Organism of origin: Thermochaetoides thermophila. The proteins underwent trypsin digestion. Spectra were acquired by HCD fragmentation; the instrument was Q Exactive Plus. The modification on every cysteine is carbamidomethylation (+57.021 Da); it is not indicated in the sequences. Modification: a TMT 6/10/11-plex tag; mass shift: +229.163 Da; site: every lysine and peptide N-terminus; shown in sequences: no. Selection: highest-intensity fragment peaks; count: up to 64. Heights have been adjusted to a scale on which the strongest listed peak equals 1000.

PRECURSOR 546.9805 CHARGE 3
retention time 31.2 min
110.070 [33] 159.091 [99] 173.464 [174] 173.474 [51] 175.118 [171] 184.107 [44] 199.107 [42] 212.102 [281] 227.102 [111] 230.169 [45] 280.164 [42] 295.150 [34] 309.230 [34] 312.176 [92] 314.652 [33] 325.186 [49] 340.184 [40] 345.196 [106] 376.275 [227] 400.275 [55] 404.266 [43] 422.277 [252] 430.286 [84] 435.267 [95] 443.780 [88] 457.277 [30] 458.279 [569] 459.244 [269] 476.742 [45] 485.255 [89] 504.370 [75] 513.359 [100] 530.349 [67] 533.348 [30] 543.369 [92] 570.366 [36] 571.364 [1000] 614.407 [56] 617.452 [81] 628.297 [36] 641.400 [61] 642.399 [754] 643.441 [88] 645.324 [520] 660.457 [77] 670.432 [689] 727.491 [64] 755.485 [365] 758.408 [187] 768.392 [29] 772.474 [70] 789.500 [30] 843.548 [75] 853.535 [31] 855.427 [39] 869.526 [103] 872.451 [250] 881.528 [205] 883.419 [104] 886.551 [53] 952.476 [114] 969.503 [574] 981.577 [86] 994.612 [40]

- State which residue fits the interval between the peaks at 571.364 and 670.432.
  The gap is 99.068, which matches valine (V), residue mass 99.068.

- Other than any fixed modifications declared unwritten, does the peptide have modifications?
  No modifications to list.

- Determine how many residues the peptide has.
  Number of residues: 11.

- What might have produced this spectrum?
  #1 DIIVPNIWFHR (secure)

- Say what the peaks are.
  110.070 [immonium H]; 159.091 [immonium W]; 175.118 [y1]; 184.107 [int(PN-CO)]; 212.102 [int(PN)]; 230.169 [tag ion]; 295.150 [y2-NH3]; 312.176 [y2]; 314.652 [y4-NH3 2+]; 325.186 [int(PNI)]; 345.196 [b1]; 430.286 [a2]; 458.279 [b2]; 459.244 [y3]; 476.742 [y7-NH3 2+]; 485.255 [y7 2+]; 543.369 [a3]; 571.364 [b3]; 628.297 [y4-NH3]; 645.324 [y4]; 670.432 [b4]; 758.408 [y5]; 853.535 [a6]; 855.427 [y6-NH3]; 872.451 [y6]; 881.528 [b6]; 952.476 [y7-NH3]; 969.503 [y7]; 994.612 [b7]

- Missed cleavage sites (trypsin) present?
  There are none.

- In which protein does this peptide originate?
  Uncharacterized protein (CTHT_0063550, G0SEF4, Chaetomium thermophilum), residues 263 to 273.

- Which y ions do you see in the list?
  y1, y2, y3, y4, y5, y6 and y7.

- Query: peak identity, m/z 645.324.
  Ion y4 is the peak at m/z 645.324: the last 4 residues (WFHR), charge 1+.